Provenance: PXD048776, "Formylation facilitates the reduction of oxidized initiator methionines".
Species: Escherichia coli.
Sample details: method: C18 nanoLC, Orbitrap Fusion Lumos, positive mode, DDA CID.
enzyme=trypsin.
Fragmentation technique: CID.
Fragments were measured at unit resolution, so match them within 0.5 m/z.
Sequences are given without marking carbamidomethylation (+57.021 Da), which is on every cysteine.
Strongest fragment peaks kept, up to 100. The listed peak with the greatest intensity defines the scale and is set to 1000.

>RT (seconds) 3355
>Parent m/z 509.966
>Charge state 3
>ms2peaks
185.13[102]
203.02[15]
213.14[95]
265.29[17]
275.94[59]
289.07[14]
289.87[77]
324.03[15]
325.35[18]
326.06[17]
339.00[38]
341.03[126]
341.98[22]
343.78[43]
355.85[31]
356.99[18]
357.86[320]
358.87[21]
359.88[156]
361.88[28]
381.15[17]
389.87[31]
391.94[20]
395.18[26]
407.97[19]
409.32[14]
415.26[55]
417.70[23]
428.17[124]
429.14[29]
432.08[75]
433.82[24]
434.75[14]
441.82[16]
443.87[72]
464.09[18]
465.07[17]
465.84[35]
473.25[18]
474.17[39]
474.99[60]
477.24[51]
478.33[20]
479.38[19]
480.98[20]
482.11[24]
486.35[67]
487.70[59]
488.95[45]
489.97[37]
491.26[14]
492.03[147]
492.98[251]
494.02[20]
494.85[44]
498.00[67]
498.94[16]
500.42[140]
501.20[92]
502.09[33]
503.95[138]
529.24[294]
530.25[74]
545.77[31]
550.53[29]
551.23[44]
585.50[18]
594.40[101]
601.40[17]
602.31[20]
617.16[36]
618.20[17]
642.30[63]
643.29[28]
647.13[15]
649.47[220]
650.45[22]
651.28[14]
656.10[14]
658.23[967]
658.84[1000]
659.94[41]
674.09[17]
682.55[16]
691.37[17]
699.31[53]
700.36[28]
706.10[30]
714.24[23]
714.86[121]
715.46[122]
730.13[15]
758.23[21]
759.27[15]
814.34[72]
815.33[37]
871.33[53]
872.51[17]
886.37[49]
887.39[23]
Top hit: VIKPIM[Dioxidation]DGLTPIAK
Certainty: probable
Explained intensity: 47%
Bonds covered: 9 of 13
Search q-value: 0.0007
Species: Escherichia coli
Order not fixed by the main ion series: I5-M6, P11-K14
Fragment annotation: 428.17 is y4, 529.24 is y5, 642.30 is y6, 699.31 is y7, 814.34 is y8, 545.77 is y10++, 594.40 is y11++, 658.84 is y12++, 714.86 is y13++, 213.14 is b2, 341.03 is b3, 714.24 is b6, 357.86 is b6++, 886.37 is b8, 500.42 is b9++, 649.47 is y12-H2O++, 185.13 is a2, 503.95 is prec-H2O+++, 429.14 is y4 13C, 530.25 is y5 13C, 643.29 is y6 13C, 700.36 is y7 13C, 815.33 is y8 13C, 887.39 is b8 13C